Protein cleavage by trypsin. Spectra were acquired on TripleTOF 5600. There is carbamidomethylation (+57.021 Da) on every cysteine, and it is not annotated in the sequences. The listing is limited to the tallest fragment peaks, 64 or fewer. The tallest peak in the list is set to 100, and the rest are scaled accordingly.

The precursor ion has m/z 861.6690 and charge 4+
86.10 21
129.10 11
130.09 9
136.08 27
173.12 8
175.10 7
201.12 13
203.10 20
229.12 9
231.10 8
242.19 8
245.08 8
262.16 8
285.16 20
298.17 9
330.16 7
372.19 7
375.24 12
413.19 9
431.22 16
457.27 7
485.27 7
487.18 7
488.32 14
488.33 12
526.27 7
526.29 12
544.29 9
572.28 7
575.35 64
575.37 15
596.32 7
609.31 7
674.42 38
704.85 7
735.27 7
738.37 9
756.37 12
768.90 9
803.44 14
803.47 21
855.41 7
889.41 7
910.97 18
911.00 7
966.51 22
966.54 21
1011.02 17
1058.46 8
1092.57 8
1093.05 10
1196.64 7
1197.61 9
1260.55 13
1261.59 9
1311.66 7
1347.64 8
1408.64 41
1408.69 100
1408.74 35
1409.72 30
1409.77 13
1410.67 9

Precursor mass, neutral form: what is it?
The expression (m/z − 1.00728) × 4 evaluates to 3442.647 Da.

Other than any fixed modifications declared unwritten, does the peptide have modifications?
No reportable modification.

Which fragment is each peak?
{"y2": 262.16, "y3": 375.24, "y4": 488.32, "y5": 575.35, "y6": 674.42, "y7": 803.47, "y8": 966.51, "y10": 1196.64, "y11": 1311.66, "y12": 1408.69, "y12++": 704.85, "y13++": 768.90, "y16++": 910.97, "y18++": 1011.02, "y19++": 1092.57, "b2": 203.10, "b4": 431.22, "b5": 544.29, "b8": 889.41, "b11": 1260.55, "b5-H2O": 526.29, "b7-H2O": 756.37, "SI internal": 201.12, "TE internal": 231.10, "ED internal": 245.08, "IGN internal": 285.16, "SIGN internal": 372.19, "DENQ internal": 487.18, "immonium L/I": 86.10, "immonium Y": 136.08}

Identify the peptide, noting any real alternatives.
TTIDLTEDENQYSIGNLKPDTEYEVSLISR [very high]

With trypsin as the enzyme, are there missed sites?
There are none.

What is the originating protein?
Tenascin (TNC, P24821), residues 847 to 876.